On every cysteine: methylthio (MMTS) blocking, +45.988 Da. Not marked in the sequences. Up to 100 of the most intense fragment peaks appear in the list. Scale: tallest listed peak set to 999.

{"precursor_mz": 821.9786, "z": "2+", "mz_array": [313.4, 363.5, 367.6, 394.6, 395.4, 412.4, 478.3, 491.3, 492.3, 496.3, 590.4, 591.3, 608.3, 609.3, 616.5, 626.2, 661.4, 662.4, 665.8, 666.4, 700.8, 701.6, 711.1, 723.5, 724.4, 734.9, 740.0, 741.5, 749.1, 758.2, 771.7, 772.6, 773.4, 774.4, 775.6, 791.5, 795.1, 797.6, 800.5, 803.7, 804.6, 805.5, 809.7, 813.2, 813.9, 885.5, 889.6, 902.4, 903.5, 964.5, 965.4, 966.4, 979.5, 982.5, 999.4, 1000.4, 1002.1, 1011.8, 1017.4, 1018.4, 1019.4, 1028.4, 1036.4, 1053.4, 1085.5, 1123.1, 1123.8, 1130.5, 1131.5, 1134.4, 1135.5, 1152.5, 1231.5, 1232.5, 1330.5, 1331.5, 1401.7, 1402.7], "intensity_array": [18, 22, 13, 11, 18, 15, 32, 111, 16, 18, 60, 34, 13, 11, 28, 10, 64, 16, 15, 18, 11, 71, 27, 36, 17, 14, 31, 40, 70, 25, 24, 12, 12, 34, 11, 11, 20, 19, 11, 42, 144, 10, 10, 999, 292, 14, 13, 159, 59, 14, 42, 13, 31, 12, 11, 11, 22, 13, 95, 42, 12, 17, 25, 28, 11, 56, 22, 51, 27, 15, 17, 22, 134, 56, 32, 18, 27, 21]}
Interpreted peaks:
| m/z | ion |
|---|---|
| 491.3 | y(4) |
| 492.3 | y(4) 13C |
| 590.4 | y(5) |
| 616.5 | y(11)²⁺ |
| 661.4 | y(6) |
| 662.4 | y(6) 13C |
| 701.6 | y(13)²⁺ |
| 723.5 | b(7)-H2O |
| 741.5 | b(7) |
| 774.4 | y(7) |
| 775.6 | y(7) 13C |
| 813.2 | precursor-H2O²⁺ |
| 813.9 | precursor-NH3²⁺ |
| 902.4 | y(8) |
| 903.5 | y(8) 13C |
| 965.4 | b(9)-NH3 |
| 966.4 | b(9)-NH3 13C |
| 1017.4 | y(9) |
| 1018.4 | y(9) 13C |
| 1036.4 | b(10)-NH3 |
| 1053.4 | b(10) |
| 1130.5 | y(10) |
| 1131.5 | y(10) 13C |
| 1152.5 | b(11) |
| 1231.5 | y(11) |
| 1232.5 | y(11) 13C |
| 1330.5 | y(12) |
| 1331.5 | y(12) 13C |
| 1401.7 | y(13) |
| 1402.7 | y(13) 13C |
Peptide: QLAVTLDQLAVSTRK (prob. 99%)
PTMs: none
Mass error: +0.8 ppm
Bond coverage: 10 of 14
Order not fixed by the main ion series: Q1-L2, S12-K15

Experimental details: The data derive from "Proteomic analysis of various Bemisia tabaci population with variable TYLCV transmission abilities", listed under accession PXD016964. Source species: Bemisia tabaci. Sample details: material: whole adult insects; medium: cotton seedlings. The protein sample was treated with trypsin for digestion. Note that the instrument was LTQ Orbitrap Velos. Fragment masses are of low resolution, good to about 0.5 m/z.